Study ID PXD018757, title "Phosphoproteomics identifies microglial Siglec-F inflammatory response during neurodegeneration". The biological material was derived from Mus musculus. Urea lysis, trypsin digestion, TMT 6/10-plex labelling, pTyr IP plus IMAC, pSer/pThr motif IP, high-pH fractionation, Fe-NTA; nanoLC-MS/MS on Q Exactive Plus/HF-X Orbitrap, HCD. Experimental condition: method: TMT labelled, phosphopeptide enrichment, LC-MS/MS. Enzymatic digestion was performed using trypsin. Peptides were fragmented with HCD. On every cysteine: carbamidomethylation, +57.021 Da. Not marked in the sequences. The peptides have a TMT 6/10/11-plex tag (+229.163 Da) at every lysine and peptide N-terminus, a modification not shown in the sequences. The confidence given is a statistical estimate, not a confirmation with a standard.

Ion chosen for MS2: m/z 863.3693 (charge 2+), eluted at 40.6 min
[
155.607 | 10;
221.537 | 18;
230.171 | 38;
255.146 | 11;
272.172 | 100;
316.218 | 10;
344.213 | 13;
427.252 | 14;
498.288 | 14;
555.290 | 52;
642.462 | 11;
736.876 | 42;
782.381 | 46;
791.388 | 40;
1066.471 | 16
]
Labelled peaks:
y2: 272.172
y5: 555.290
tag ion: 230.171
y11-H3PO4: 1066.471
b2-CH4SO: 427.252
b3-CH4SO: 498.288
b1: 344.213
y2-NH3: 255.146
a1: 316.218
Assignment: NM[Oxidation]APGAGCS[Phospho]PGEPR
P(correct): 90%
Alternative assignments: none
Calculated mass: 1724.7214 Da; Cleavages seen: 3 of 13; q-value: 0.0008; Protein: 182 kDa tankyrase-1-binding protein (Tnks1bp1, P58871); Residues: 1282-1295